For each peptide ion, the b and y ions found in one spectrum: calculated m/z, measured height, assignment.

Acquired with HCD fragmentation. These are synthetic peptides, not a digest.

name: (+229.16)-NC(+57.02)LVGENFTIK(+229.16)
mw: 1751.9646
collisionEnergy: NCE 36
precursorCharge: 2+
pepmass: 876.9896
productMz: [344.213, 376.276, 489.360, 504.244, 590.407, 617.328, 716.396, 737.476, 773.418, 851.519, 902.460, 980.561, 1016.503, 1037.583, 1136.651, 1163.572, 1249.735, 1264.619, 1377.703, 1409.766]
I: [360, 999, 400, 599, 320, 819, 759, 200, 200, 320, 420, 100, 320, 799, 380, 200, 120, 240, 160, 100]
annotation: ["b(1)", "y(1)", "y(2)", "b(2)", "y(3)", "b(3)", "b(4)", "y(4)", "b(5)", "y(5)", "b(6)", "y(6)", "b(7)", "y(7)", "y(8)", "b(8)", "y(9)", "b(9)", "b(10)", "y(10)"]

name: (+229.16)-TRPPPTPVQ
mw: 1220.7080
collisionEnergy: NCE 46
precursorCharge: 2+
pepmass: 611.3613
productMz: [147.076, 246.145, 331.218, 341.216, 343.198, 389.742, 440.266, 444.245, 487.319, 488.793, 538.327, 541.298, 584.372, 638.351, 681.424, 735.404, 778.477, 879.525]
I: [885, 342, 342, 999, 342, 514, 485, 57, 913, 400, 57, 86, 57, 542, 57, 314, 86, 428]
annotation: ["y(1)", "y(2)", "b(1)", "b(4)^2", "y(3)", "b(5)^2", "b(6)^2", "y(4)", "b(2)", "b(7)^2", "b(8)^2", "y(5)", "b(3)", "y(6)", "b(4)", "y(7)", "b(5)", "b(6)"]

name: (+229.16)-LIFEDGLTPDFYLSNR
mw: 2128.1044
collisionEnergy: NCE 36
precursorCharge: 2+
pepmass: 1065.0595
productMz: [175.119, 289.162, 343.254, 376.194, 456.338, 489.278, 603.407, 652.341, 732.449, 799.410, 847.476, 904.498, 1011.489, 1017.582, 1112.537, 1118.630, 1282.643, 1330.709, 1397.670, 1477.778, 1526.712, 1640.841, 1673.781, 1786.865]
I: [160, 30, 999, 80, 649, 100, 240, 80, 260, 959, 659, 240, 380, 280, 160, 420, 819, 200, 190, 40, 190, 30, 260, 220]
annotation: ["y(1)", "y(2)", "b(1)", "y(3)", "b(2)", "y(4)", "b(3)", "y(5)", "b(4)", "y(6)", "b(5)", "b(6)", "y(8)", "b(7)", "y(9)", "b(8)", "y(11)", "b(10)", "y(12)", "b(11)", "y(13)", "b(12)", "y(14)", "y(15)"]

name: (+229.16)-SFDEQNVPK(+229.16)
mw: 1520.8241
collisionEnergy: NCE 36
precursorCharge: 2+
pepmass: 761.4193
productMz: [317.202, 376.276, 464.271, 473.328, 572.397, 579.298, 686.440, 708.340, 814.498, 836.399, 943.541, 950.442, 1049.510, 1058.568, 1146.563, 1205.636]
I: [120, 80, 60, 999, 90, 370, 70, 140, 50, 150, 110, 420, 350, 30, 10, 40]
annotation: ["b(1)", "y(1)", "b(2)", "y(2)", "y(3)", "b(3)", "y(4)", "b(4)", "y(5)", "b(5)", "y(6)", "b(6)", "b(7)", "y(7)", "b(8)", "y(8)"]

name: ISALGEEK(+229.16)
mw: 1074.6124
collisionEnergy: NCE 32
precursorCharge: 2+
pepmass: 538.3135
productMz: [201.123, 272.160, 376.276, 385.245, 402.737, 438.255, 481.771, 505.318, 634.361, 691.382, 804.466, 875.504, 962.536]
I: [70, 220, 230, 30, 70, 30, 30, 320, 160, 999, 180, 90, 80]
annotation: ["b(2)", "b(3)", "y(1)", "b(4)", "y(5)^2", "y(6)^2", "y(7)^2", "y(2)", "y(3)", "y(4)", "y(5)", "y(6)", "y(7)"]

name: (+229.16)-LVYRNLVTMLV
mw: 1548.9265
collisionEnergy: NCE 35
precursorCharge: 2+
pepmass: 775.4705
productMz: [118.086, 231.170, 343.254, 362.211, 438.269, 442.323, 494.811, 544.345, 594.869, 605.386, 660.389, 716.931, 875.530, 945.555, 988.614, 1087.682, 1108.618, 1188.730, 1207.687, 1319.771]
I: [20, 220, 200, 20, 100, 110, 170, 250, 809, 60, 999, 569, 20, 30, 40, 100, 90, 120, 140, 120]
annotation: ["y(1)", "y(2)", "b(1)", "y(3)", "b(5)^2", "b(2)", "b(6)^2", "b(7)^2", "b(8)^2", "b(3)", "b(9)^2", "b(10)^2", "b(5)", "y(8)", "b(6)", "b(7)", "y(9)", "b(8)", "y(10)", "b(9)"]

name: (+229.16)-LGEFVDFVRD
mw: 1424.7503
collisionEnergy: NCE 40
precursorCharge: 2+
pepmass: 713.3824
productMz: [290.146, 343.254, 389.214, 400.276, 529.318, 536.283, 646.864, 651.310, 676.387, 750.378, 775.455, 890.482, 897.446, 1026.489, 1037.551, 1083.510, 1136.619]
I: [130, 280, 70, 110, 430, 999, 60, 60, 390, 30, 100, 739, 90, 20, 120, 150, 40]
annotation: ["y(2)", "b(1)", "y(3)", "b(2)", "b(3)", "y(4)", "b(9)^2", "y(5)", "b(4)", "y(6)", "b(5)", "b(6)", "y(7)", "y(8)", "b(7)", "y(9)", "b(8)"]

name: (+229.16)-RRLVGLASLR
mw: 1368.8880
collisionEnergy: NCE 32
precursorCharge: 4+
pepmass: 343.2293
productMz: [175.119, 181.462, 188.121, 193.639, 219.157, 252.180, 271.187, 271.690, 288.203, 308.882, 328.232, 332.561, 361.571, 375.235, 377.766, 386.271, 399.266, 406.277, 446.272, 462.819, 492.819, 498.337, 541.853, 559.356, 616.378, 715.446, 811.546]
I: [579, 70, 10, 20, 50, 50, 450, 90, 310, 50, 30, 50, 30, 999, 180, 20, 10, 679, 679, 270, 20, 90, 30, 50, 70, 30, 50]
annotation: ["y(1)", "b(2)^3", "y(3)^2", "b(1)^2", "b(3)^3", "b(4)^3", "b(5)^3", "b(2)^2", "y(2)", "b(6)^3", "b(3)^2", "b(7)^3", "b(8)^3", "y(3)", "b(4)^2", "b(1)", "b(9)^3", "b(5)^2", "y(4)", "b(6)^2", "y(9)^2", "b(7)^2", "b(8)^2", "y(5)", "y(6)", "y(7)", "b(5)"]

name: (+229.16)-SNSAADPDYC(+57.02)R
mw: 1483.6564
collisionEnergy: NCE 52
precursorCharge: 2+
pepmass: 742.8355
productMz: [175.119, 317.202, 335.150, 431.245, 498.213, 518.277, 589.314, 613.240, 660.351, 710.293, 775.378]
I: [999, 290, 130, 300, 819, 400, 300, 60, 110, 350, 250]
annotation: ["y(1)", "b(1)", "y(2)", "b(2)", "y(3)", "b(3)", "b(4)", "y(4)", "b(5)", "y(5)", "b(6)"]

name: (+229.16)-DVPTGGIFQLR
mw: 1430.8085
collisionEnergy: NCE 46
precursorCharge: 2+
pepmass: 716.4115
productMz: [175.119, 288.203, 345.197, 416.262, 444.266, 541.318, 563.330, 642.366, 699.387, 733.436, 756.409, 790.457, 869.493, 891.505, 988.557, 1087.626]
I: [250, 40, 999, 240, 250, 20, 30, 20, 40, 10, 220, 30, 50, 30, 80, 70]
annotation: ["y(1)", "y(2)", "b(1)", "y(3)", "b(2)", "b(3)", "y(4)", "b(4)", "b(5)", "y(6)", "b(6)", "y(7)", "b(7)", "y(8)", "y(9)", "y(10)"]

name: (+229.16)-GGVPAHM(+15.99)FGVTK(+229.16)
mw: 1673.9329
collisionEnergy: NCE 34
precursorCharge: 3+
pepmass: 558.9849
productMz: [344.213, 374.719, 376.276, 443.282, 448.237, 464.262, 477.323, 521.771, 532.792, 540.334, 550.281, 568.310, 576.392, 599.816, 611.371, 616.837, 633.413, 748.430, 780.482, 927.517]
I: [20, 999, 160, 300, 579, 20, 470, 100, 90, 30, 120, 30, 150, 40, 879, 30, 539, 100, 509, 70]
annotation: ["b(2)", "b(6)^2", "y(1)", "b(3)", "b(7)^2", "y(6)^2", "y(2)", "b(8)^2", "y(7)^2", "b(4)", "b(9)^2", "y(8)^2", "y(3)", "b(10)^2", "b(5)", "y(9)^2", "y(4)", "b(6)", "y(5)", "y(6)"]

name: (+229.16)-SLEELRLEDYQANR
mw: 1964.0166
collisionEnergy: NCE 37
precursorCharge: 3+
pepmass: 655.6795
productMz: [175.119, 289.162, 317.202, 360.199, 430.286, 479.282, 488.258, 535.824, 559.329, 582.791, 600.345, 639.333, 651.321, 657.859, 688.371, 703.855, 739.390, 766.348, 768.376, 801.456, 803.420, 824.918, 838.938, 895.390, 895.960, 1008.474]
I: [410, 50, 110, 90, 130, 160, 80, 20, 370, 30, 120, 759, 739, 999, 619, 120, 180, 200, 40, 80, 240, 90, 90, 180, 180, 180]
annotation: ["y(1)", "y(2)", "b(1)", "y(3)", "b(2)", "b(6)^2", "y(4)", "b(7)^2", "b(3)", "y(9)^2", "b(8)^2", "y(10)^2", "y(5)", "b(9)^2", "b(4)", "y(11)^2", "b(10)^2", "y(6)", "y(12)^2", "b(5)", "b(11)^2", "y(13)^2", "b(12)^2", "y(7)", "b(13)^2", "y(8)"]

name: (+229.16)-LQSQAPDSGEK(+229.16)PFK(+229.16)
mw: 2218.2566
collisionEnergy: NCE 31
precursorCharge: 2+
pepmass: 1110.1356
productMz: [343.254, 376.276, 471.313, 558.345, 620.397, 625.879, 686.403, 731.919, 757.441, 800.441, 939.012, 969.520, 977.655, 1056.552, 1242.616, 1250.751, 1462.831]
I: [350, 350, 430, 320, 779, 290, 470, 290, 999, 200, 360, 599, 340, 679, 380, 759, 739]
annotation: ["b(1)", "y(1)", "b(2)", "b(3)", "y(3)", "y(7)^2", "b(4)", "y(9)^2", "b(5)", "b(11)^2", "y(13)^2", "b(7)", "y(4)", "b(8)", "b(10)", "y(7)", "y(9)"]

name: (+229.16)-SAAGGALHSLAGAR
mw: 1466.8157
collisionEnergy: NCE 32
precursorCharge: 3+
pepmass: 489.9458
productMz: [175.119, 246.156, 303.178, 317.202, 356.198, 374.215, 388.239, 412.741, 447.753, 448.259, 459.276, 487.299, 491.269, 516.298, 540.799, 547.811, 573.319, 574.331, 576.318, 583.330, 611.841, 644.357, 647.359, 711.390, 757.441, 824.474, 1009.554]
I: [130, 20, 60, 10, 400, 200, 30, 50, 210, 120, 40, 260, 190, 40, 20, 30, 400, 999, 50, 50, 40, 779, 30, 360, 679, 40, 10]
annotation: ["y(1)", "y(2)", "y(3)", "b(1)", "y(7)^2", "y(4)", "b(2)", "y(8)^2", "b(8)^2", "y(9)^2", "b(3)", "y(5)", "b(9)^2", "b(4)", "y(12)^2", "b(10)^2", "b(5)", "y(6)", "y(13)^2", "b(11)^2", "b(12)^2", "b(6)", "b(13)^2", "y(7)", "b(7)", "y(8)", "y(11)"]